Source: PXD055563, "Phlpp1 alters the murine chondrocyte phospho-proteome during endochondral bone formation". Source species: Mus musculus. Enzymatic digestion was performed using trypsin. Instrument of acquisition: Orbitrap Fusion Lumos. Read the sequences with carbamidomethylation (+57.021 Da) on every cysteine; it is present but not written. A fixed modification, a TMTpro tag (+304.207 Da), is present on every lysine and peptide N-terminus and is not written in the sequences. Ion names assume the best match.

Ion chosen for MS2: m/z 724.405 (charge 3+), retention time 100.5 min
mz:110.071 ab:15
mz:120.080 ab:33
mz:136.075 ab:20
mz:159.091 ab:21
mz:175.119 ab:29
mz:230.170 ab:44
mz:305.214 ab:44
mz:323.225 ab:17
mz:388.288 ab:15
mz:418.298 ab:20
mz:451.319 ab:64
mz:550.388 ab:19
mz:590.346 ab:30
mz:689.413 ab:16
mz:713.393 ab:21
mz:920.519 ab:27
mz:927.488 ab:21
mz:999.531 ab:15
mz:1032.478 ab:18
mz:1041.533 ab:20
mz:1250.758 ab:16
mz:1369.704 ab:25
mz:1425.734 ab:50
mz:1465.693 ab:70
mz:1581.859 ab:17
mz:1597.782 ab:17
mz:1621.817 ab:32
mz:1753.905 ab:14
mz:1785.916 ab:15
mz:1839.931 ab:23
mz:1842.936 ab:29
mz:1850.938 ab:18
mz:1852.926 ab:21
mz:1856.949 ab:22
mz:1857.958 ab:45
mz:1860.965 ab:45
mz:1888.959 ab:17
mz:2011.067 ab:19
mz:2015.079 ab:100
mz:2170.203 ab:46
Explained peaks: 451.319 [y1 +K]; 550.388 [y2 +V]; 1041.533 [y6]; 1369.704 [y9 +SIQ]; 1581.859 [y11 +VI]; 1753.905 [y13 +GD]; 418.298 [b1 +L]; 590.346 [b3 +GD]; 689.413 [b4 +V]; 1621.817 [b12]; 305.214 [intact tag]
Call: LGDVISIQPCPDVK, carrying a sodium ion in place of a proton (+21.982 Da) at an undetermined site, probable, 90%
Protein match: Transitional endoplasmic reticulum ATPase (Vcp, Q01853)
Measured neutral mass: 2170.193 Da